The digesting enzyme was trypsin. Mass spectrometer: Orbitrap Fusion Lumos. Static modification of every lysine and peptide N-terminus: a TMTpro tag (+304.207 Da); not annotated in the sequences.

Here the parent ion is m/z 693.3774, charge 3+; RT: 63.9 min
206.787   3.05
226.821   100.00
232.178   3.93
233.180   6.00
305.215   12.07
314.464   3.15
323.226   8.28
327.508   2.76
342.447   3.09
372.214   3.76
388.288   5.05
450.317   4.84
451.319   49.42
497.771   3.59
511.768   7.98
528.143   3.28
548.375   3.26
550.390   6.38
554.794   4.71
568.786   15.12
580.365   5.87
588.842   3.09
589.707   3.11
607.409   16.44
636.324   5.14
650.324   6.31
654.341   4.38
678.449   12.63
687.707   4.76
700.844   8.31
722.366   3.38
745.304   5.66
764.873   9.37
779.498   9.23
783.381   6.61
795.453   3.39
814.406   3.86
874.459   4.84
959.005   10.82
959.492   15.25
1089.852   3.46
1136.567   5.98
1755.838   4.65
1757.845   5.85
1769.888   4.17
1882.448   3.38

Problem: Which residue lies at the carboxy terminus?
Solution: Lysine, written K.

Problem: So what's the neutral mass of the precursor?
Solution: A neutral mass of 2077.110 Da follows from (m/z − 1.00728) × 3.

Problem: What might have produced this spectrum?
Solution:
1. RMPAMMNYTAGVK (confident, 99%)

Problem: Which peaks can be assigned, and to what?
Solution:
305.215: whole tag
372.214: b4-NH3 2+
451.319: y1
511.768: b6 2+
550.390: y2
568.786: b7 2+
607.409: y3
650.324: b8 2+
678.449: y4
687.707: precursor-NH3 3+
700.844: b9 2+
764.873: b11 2+
779.498: y5
814.406: b12 2+
874.459: b5-NH3
1136.567: b7